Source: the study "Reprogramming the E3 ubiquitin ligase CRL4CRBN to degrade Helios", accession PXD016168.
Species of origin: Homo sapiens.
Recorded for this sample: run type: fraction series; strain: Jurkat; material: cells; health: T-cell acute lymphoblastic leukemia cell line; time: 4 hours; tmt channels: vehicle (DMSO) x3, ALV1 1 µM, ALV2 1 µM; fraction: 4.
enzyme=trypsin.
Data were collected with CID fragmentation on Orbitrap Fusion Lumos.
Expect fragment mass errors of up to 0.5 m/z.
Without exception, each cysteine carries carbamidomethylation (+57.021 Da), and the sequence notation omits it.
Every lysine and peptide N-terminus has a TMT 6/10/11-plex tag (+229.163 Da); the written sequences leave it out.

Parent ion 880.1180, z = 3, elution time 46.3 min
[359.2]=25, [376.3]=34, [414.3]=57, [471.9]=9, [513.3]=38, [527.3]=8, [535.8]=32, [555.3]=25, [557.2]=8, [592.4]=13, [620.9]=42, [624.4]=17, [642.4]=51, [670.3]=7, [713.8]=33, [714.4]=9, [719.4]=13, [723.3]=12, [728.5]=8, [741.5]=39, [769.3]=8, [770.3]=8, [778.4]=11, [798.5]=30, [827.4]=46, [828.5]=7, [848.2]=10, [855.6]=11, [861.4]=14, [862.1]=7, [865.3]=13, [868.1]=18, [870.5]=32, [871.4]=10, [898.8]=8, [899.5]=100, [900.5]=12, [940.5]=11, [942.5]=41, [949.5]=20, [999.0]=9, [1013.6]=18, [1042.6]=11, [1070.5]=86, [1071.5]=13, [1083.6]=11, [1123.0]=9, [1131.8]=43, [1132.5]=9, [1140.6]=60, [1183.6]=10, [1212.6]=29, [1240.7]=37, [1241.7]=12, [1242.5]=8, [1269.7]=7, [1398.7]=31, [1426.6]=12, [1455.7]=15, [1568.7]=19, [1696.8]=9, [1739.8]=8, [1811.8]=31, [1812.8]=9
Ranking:
* EPVSVGTPSEGEGLGADGQEHK	99%
Elemental formula: C106[13C]8H182N28[15N]2O41
Monoisotopic mass: 2637.3288 Da
Error: +1.3 ppm
Bonds covered: 17 of 21
From protein: SURP and G-patch domain-containing protein 2 (SUGP2, Q8IX01)
Location: 1039-1060
Organism: Homo sapiens
Order taken from the database: P2-V3, S4-V5, P8-S9, Q19-E20
Fragment matches: 359.2 [b1], 376.3 [y1], 414.3 [y5^2], 471.9 [y6^2], 513.3 [y2], 527.3 [a3], 535.8 [y8^2], 555.3 [b3], 592.4 [y9^2], 620.9 [y10^2], 624.4 [b4-H2O or y3-H2O], 642.4 [y3 or b4], 713.8 [y12^2], 719.4 [b13-H2O^2], 728.5 [b13^2 or y20^3], 741.5 [b5], 769.3 [y13-H2O^2], 770.3 [y4], 778.4 [y13^2], 798.5 [b6], 827.4 [y5], 828.5 [y5+i], 870.5 [y15^2], 899.5 [b7], 900.5 [b7+i], 940.5 [y17-H2O^2], 942.5 [y6], 949.5 [y17^2], 999.0 [y18^2 or b19^2], 1013.6 [y7], 1042.6 [y19^2], 1070.5 [y8], 1071.5 [y8+i], 1083.6 [b9], 1123.0 [b21-H2O^2], 1131.8 [y21-H2O^2 or b21^2], 1140.6 [y21^2], 1183.6 [y9], 1212.6 [b10], 1240.7 [y10], 1241.7 [y10+i], 1269.7 [b11], 1398.7 [b12], 1426.6 [y12], 1455.7 [b13], 1568.7 [b14], 1696.8 [b16], 1739.8 [y15], 1811.8 [b17], 1812.8 [b17+i]